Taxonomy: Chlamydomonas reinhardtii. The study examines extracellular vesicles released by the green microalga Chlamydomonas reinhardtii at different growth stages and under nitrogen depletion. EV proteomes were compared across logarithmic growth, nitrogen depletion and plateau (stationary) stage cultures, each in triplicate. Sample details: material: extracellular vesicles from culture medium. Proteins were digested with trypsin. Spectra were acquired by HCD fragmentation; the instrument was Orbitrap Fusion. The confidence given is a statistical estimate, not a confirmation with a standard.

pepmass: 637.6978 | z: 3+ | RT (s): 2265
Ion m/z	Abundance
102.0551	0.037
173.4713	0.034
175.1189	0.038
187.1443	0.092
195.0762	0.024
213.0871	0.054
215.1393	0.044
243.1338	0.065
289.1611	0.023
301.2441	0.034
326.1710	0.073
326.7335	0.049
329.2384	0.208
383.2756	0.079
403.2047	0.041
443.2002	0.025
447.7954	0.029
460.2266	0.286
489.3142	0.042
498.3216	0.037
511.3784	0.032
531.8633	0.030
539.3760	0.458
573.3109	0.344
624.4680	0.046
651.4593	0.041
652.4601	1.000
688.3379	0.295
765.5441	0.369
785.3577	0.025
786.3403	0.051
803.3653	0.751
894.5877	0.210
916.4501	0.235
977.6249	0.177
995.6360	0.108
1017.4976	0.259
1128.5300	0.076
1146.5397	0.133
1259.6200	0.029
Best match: [TMT6plex]-VPILLETIDDLGNNR (firm, 99%)
Modifications: a TMT 6/10/11-plex tag on the N-terminus | Chemical formula: C81[13C]4H144N21[15N]O27 | Calculated mass: 1910.0676 Da | Precursor mass error: +2.1 ppm | Matched intensity: 92% | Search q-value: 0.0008 | Protein match: Uncharacterized protein (CHLRE_07g321400v5, A0A2K3DJ22) | Taxon: Chlamydomonas reinhardtii | Residues whose order the peaks leave open: P2-I3
Matched peaks: [(652.4601, "b4+"), (803.3653, "y7+"), (539.3760, "b3+"), (765.5441, "b5+"), (573.3109, "y5+"), (688.3379, "y6+"), (460.2266, "y4+"), (1017.4976, "y9+"), (916.4501, "y8+"), (894.5877, "b6+"), (329.2384, "b1+"), (977.6249, "b7-H2O+"), (1146.5397, "y10+"), (995.6360, "b7+"), (187.1443, "internal-TI-CO"), (1128.5300, "y10-H2O+"), (243.1338, "internal-LE"), (786.3403, "y7-NH3+"), (624.4680, "a4+"), (215.1393, "internal-TI"), (403.2047, "y3+"), (175.1189, "y1+"), (102.0551, "imm(E)"), (301.2441, "a1+"), (511.3784, "a3+"), (1259.6200, "y11+"), (443.2002, "y4-NH3+"), (785.3577, "y7-H2O+"), (289.1611, "y2+")]